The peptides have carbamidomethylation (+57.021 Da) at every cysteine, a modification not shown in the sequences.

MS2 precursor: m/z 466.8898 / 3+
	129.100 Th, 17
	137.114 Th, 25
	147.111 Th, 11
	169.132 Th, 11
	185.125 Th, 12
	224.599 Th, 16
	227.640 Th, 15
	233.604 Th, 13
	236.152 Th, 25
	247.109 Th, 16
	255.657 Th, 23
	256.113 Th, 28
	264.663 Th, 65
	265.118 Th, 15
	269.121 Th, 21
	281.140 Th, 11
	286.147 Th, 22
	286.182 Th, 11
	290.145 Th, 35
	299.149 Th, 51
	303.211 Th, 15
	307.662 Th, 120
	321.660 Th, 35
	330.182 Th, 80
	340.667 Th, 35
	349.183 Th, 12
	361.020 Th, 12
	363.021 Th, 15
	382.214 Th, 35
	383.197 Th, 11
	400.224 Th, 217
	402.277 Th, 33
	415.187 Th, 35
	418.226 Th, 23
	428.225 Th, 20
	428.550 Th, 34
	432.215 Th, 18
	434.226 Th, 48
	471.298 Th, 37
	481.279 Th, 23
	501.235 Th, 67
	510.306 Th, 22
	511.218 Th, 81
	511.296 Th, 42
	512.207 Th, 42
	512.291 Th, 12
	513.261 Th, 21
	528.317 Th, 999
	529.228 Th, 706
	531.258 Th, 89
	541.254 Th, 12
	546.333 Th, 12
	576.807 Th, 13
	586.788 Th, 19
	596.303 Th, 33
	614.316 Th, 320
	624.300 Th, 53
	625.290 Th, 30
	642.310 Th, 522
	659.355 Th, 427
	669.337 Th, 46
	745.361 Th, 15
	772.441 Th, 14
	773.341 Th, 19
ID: ERENLMGS(ph)VRK 99%
Modifications: phosphorylation on S8 | Molecular formula: C53H96N19O21PS | Calculated mass: 1397.6486 Da | Precursor mass error: -0.8 ppm | Explained intensity: 77% | Organism: Homo sapiens | Precursor neutral mass: 1397.648 Da
Fragment matches: y5-H3PO4 528.317, b4 529.228, b5 642.310, y6-H3PO4 659.355, a5 614.316, b4-H2O 511.218, y6-H3PO4²⁺ 330.182, a4 501.235, y5-H3PO4²⁺ 264.663, b5-H2O 624.300, precursor-H3PO4³⁺ 434.226, b4-NH3 512.207, y4-H3PO4 471.298, b5²⁺ 321.660, b3 415.187, y3 402.277, b5-NH3 625.290, b4-H2O²⁺ 256.113, y4-H3PO4²⁺ 236.152, b2 286.147, b2-NH3 269.121, b6 773.341, y1-H2O 129.100, a6 745.361, b4²⁺ 265.118, y2 303.211, y7-H3PO4 772.441, y1 147.111, y2-NH3 286.182

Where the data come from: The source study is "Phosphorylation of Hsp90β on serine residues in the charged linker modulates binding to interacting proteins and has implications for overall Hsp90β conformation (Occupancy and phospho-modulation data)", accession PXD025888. Sample from Homo sapiens. Spectra were acquired on Orbitrap Fusion.